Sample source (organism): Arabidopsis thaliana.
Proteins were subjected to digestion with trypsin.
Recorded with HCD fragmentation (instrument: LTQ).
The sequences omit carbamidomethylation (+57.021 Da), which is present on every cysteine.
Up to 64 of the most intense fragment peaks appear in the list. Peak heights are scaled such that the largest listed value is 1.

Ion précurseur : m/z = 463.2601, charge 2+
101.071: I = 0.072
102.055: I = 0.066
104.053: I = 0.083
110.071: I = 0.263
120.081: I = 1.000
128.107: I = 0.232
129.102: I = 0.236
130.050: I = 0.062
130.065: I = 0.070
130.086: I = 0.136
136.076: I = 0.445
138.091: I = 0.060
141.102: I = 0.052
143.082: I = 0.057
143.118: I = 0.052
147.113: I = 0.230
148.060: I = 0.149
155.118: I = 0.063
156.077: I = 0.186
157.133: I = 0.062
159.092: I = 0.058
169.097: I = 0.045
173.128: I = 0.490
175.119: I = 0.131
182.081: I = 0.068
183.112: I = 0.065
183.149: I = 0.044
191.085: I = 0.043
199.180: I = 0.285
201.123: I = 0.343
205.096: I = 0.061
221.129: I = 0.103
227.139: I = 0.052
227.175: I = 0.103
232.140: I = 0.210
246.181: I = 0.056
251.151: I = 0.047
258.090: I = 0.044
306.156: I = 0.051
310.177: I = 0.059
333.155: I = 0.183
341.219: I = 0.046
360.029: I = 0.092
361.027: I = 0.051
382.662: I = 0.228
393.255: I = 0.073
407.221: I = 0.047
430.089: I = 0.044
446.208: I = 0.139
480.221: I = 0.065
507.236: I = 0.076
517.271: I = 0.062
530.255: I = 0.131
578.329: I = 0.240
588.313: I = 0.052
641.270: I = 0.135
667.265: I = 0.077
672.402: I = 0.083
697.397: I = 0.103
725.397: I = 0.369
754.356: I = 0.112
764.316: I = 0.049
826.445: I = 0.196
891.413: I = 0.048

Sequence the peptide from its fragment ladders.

The 2+ precursor at m/z 463.2601 corresponds to a neutral mass of 924.506 Da.

For the y series, read from the C-terminus and start from water plus a proton (19.018):
y1 147.113: +128.095 = K
y2 246.181: +99.068 = V
y? 578.329: +332.148 = unidentified residues
y? 725.397: +147.068 = F
y? 826.445: +101.048 = T
From the final y ion to the full peptide (MH+): 99.07 = V

What the steps support is VTF[332.148 Da]VK; they leave the rest open.

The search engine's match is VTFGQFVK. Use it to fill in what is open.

332.148 Da is GQF, whose residues add up to 332.148.
Its calculated mass is 924.507 Da, and the precursor gives 924.506.

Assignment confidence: secure
Marked peaks:
- immonium Q, 101.071
- immonium F, 120.081
- y1-H2O, 129.102
- y1-NH3, 130.086
- y1, 147.113
- a2, 173.128
- b2-H2O, 183.112
- b2, 201.123
- y2, 246.181
- int(FGQ), 333.155
- int(FGQF), 480.221
- y5, 578.329
- y6, 725.397
- y7, 826.445